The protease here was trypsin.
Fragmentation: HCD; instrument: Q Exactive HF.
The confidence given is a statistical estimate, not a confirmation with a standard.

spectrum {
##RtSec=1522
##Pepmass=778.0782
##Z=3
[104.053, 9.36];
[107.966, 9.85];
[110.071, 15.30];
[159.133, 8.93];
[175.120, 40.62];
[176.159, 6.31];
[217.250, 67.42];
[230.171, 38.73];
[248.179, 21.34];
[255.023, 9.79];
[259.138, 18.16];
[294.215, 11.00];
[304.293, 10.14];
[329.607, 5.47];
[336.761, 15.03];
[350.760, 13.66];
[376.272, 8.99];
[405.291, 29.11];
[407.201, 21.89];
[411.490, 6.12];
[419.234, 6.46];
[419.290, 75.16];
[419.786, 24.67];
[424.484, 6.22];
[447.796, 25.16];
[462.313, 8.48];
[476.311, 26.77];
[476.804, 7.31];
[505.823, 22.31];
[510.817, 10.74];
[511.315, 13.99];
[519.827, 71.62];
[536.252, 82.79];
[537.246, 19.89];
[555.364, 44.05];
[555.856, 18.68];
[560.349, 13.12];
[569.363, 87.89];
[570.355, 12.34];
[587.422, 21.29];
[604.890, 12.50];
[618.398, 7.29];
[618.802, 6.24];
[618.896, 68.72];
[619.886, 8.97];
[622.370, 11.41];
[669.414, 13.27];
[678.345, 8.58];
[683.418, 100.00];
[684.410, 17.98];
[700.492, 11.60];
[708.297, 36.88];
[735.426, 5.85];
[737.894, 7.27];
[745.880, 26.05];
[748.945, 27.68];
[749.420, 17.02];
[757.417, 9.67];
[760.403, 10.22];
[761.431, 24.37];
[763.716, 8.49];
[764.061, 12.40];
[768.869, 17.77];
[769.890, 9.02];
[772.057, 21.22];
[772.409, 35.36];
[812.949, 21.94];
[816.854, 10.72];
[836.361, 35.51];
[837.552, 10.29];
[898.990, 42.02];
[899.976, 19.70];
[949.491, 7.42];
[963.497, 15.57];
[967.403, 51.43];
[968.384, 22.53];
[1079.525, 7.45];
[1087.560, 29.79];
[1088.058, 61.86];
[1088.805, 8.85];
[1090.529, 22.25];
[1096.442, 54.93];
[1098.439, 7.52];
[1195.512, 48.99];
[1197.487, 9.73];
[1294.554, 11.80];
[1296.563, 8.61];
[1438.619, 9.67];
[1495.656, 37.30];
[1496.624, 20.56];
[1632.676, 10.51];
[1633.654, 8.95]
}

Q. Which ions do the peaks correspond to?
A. 104.053 imm(M) | 110.071 imm(H) | 175.120 y1 | 230.171 whole tag | 259.138 y2-17 | 294.215 b1^2 | 350.760 b2^2 | 407.201 y3 | 419.290 b3^2 | 447.796 b4^2 | 476.311 b5^2 | 510.817 b6-18^2 | 511.315 b6-17^2 | 519.827 b6^2 | 536.252 y4 | 560.349 b7-18^2 | 569.363 b7^2 | 587.422 b1 | 618.896 b8^2 | 683.418 b9^2 | 708.297 y6 | 748.945 b10^2 | 772.409 precursor-17^3 | 816.854 y15^2 | 836.361 y7 | 898.990 b13^2 | 963.497 b14^2 | 967.403 y8 | 1096.442 y9 | 1195.512 y10 | 1294.554 y11 | 1438.619 y13 | 1495.656 y14

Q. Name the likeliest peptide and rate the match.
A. [TMT6plex]-K[TMT6plex]IHGGSVVEMQGDEMTR, near certain